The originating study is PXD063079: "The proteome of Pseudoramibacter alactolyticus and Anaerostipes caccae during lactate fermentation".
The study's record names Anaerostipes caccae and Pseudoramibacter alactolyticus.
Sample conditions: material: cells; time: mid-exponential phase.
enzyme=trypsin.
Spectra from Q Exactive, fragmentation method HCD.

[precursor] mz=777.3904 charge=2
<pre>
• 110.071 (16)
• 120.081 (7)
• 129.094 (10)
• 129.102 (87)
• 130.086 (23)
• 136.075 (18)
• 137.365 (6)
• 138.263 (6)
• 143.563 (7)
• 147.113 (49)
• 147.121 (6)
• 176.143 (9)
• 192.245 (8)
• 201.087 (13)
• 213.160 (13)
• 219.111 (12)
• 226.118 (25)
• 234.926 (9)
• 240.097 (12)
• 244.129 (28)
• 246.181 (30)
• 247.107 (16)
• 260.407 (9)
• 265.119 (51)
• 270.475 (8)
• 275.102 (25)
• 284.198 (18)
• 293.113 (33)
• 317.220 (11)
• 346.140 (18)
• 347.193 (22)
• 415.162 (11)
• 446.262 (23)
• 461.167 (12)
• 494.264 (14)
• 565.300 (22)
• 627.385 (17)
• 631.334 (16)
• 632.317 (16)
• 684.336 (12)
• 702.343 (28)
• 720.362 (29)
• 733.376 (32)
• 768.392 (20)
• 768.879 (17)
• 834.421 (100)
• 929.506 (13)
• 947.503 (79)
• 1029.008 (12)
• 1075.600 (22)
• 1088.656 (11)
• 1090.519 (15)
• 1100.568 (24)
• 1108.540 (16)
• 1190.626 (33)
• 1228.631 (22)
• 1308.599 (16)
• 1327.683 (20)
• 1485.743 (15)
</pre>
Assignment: EYADKLTTADEAVK
Match confidence: firm, 99%
Chemical formula: C67H108N16O26; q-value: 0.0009; Protein: Butyryl-CoA:acetate CoA-transferase (HMP0721_2252, E6MJR7); Organism: Pseudoramibacter alactolyticus; Measured neutral mass: 1552.766 Da; Order not fixed by the main ion series: E1-Y2, A9-D10
What each peak is:
y1-H2O: 129.102
y1-NH3: 130.086
Y immonium: 136.075
y1: 147.113
internal EA: 201.087
internal DK: 244.129
y2: 246.181
a2: 265.119
b2-H2O: 275.102
b2: 293.113
y3: 317.220
b3-H2O: 346.140
y4: 446.262
b4-H2O: 461.167
y12 2+: 631.334
y6: 632.317
b6-H2O: 702.343
b6: 720.362
y7: 733.376
p-H2O 2+: 768.392
p-NH3 2+: 768.879
y8: 834.421
y9-H2O: 929.506
y9: 947.503
y10: 1075.600
y11: 1190.626
b12: 1308.599